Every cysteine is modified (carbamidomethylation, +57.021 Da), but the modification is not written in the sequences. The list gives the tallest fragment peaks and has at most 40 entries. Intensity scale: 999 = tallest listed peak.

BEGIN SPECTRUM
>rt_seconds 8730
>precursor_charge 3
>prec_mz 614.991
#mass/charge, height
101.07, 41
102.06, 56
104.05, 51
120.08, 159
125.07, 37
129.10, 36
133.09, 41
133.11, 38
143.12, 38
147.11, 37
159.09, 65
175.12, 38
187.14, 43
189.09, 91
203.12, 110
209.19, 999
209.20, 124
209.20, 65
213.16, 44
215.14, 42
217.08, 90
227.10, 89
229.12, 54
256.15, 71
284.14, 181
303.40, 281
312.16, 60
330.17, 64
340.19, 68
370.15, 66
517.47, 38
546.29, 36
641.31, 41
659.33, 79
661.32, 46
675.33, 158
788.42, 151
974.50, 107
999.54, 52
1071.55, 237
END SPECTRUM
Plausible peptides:
1. SELDTLIPWLEEELR (0.99)
Mods: none | Theoretical neutral mass: 1841.9411 Da | Explained intensity: 31% | Bonds covered: 9 of 14 | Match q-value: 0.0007 | From protein: Heat shock protein 75 kDa, mitochondrial (Trap1, A1Z6L9) | Position in protein: 564-578 | Species: Drosophila melanogaster
Fragment ions:
| m/z | ion |
|---|---|
| 1071.55 | y8 |
| 675.33 | y5 |
| 788.42 | y6 |
| 974.50 | y7 |
| 189.09 | a2 |
| 217.08 | b2 |
| 659.33 | b6 |
| 159.09 | Imm-W |
| 330.17 | b3 |
| 312.16 | b3-H2O |
| 102.06 | Imm-E |
| 641.31 | b6-H2O |
| 175.12 | y1 |
| 546.29 | y4 |

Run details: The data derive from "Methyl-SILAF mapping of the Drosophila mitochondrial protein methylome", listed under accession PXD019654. organism=Drosophila melanogaster. Cleavage enzyme: trypsin. Fragmentation was done with HCD.